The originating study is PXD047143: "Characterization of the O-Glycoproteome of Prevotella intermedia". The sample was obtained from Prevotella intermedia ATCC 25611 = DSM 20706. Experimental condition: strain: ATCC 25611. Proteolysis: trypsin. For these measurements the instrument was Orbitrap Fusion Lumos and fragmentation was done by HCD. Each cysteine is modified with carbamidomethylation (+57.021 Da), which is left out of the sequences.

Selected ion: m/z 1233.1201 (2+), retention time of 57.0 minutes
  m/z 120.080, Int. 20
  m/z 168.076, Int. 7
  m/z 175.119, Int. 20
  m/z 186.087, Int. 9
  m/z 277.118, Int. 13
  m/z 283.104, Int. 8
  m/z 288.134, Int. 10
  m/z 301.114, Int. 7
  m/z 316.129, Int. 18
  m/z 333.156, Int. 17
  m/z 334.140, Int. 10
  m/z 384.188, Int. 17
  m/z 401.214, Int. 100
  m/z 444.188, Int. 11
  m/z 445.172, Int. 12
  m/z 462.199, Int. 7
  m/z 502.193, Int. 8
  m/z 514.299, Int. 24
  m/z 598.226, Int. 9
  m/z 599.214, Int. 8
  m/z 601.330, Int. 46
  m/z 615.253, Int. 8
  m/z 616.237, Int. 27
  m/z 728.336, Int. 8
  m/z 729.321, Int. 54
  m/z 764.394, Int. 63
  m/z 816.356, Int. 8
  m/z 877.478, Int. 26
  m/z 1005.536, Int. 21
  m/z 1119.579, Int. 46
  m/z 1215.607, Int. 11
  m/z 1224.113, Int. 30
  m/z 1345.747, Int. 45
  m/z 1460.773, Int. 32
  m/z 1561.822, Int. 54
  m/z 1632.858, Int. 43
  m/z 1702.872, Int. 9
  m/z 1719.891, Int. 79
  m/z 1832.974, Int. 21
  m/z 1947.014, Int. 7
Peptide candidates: {"QGFEGNLSATDILNQIYSLPER": "almost certain, 99%"}
Modified residues: none
Formula: C108H169N29O37
Monoisotopic mass: 2464.2234 Da
Error: +0.9 ppm
Share of listed intensity explained: 96%
Bonds covered: 18 of 21
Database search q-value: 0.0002
From protein: Probable dual-specificity RNA methyltransferase RlmN (rlmN, A0A2G8I5A5)
Taxon: Prevotella intermedia
Precursor neutral mass: 2464.226 Da
Residues whose order the peaks leave open: Q1-G2, P20-E21
Annotated peaks:
  m/z 120.080, Int. 20 <immonium F>
  m/z 168.076, Int. 7 <b2-H2O+>
  m/z 175.119, Int. 20 <y1+>
  m/z 186.087, Int. 9 <b2+>
  m/z 277.118, Int. 13 <internal FE>
  m/z 283.104, Int. 8 <internal EGN-H2O>
  m/z 288.134, Int. 10 <?>
  m/z 301.114, Int. 7 <internal EGN>
  m/z 316.129, Int. 18 <b3-NH3+>
  m/z 333.156, Int. 17 <b3+>
  m/z 334.140, Int. 10 <internal GFE>
  m/z 384.188, Int. 17 <y3-NH3+>
  m/z 401.214, Int. 100 <y3+>
  m/z 444.188, Int. 11 <b4-H2O+>
  m/z 445.172, Int. 12 <b4-NH3+>
  m/z 462.199, Int. 7 <b4+>
  m/z 502.193, Int. 8 <b5-NH3+>
  m/z 514.299, Int. 24 <y4+>
  m/z 598.226, Int. 9 <?>
  m/z 599.214, Int. 8 <?>
  m/z 601.330, Int. 46 <y5+>
  m/z 615.253, Int. 8 <b6-H2O+>
  m/z 616.237, Int. 27 <b6-NH3+>
  m/z 728.336, Int. 8 <b7-H2O+>
  m/z 729.321, Int. 54 <b7-NH3+>
  m/z 764.394, Int. 63 <y6+>
  m/z 816.356, Int. 8 <b8-NH3+>
  m/z 877.478, Int. 26 <y7+>
  m/z 1005.536, Int. 21 <y8+>
  m/z 1119.579, Int. 46 <y9+>
  m/z 1215.607, Int. 11 <?>
  m/z 1224.113, Int. 30 <p-H2O++>
  m/z 1345.747, Int. 45 <y11+>
  m/z 1460.773, Int. 32 <y12+>
  m/z 1561.822, Int. 54 <y13+>
  m/z 1632.858, Int. 43 <y14+>
  m/z 1702.872, Int. 9 <y15-NH3+>
  m/z 1719.891, Int. 79 <y15+>
  m/z 1832.974, Int. 21 <y16+>
  m/z 1947.014, Int. 7 <y17+>